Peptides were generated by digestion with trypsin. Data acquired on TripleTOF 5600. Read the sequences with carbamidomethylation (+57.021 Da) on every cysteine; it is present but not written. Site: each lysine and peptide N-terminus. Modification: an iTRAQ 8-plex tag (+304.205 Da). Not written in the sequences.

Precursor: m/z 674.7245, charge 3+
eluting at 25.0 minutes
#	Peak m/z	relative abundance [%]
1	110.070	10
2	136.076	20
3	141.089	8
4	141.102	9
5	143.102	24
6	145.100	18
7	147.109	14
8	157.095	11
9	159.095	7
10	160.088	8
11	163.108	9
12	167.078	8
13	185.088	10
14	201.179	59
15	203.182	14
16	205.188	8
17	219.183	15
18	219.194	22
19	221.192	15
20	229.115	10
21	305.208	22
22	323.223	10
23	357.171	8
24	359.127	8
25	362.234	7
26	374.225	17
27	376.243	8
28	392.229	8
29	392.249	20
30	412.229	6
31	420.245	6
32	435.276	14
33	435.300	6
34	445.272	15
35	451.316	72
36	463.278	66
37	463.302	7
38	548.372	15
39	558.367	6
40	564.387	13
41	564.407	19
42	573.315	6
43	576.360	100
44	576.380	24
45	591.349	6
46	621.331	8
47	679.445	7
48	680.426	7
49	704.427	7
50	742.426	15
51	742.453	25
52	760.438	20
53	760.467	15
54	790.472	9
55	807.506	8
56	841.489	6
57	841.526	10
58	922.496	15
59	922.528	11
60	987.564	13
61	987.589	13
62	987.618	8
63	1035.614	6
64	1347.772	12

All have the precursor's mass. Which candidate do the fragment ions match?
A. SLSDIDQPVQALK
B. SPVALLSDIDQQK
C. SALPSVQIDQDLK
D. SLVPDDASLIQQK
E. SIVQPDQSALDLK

C, that is, SALPSVQIDQDLK. How many b and y ions does each candidate match? 3 for A, 2 for B, 9 for C, 2 for D and 3 for E.

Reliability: almost certain
Ions assigned:
392.249 b1
445.272 b2-H2O
451.316 y1
463.278 b2
548.372 a3
558.367 b3-H2O
564.407 y2
576.360 b3
679.445 y3
742.453 b5-H2O
760.438 b5
790.472 y4-NH3
807.506 y4
841.526 b6-H2O
922.528 y5
987.589 b7
1035.614 y6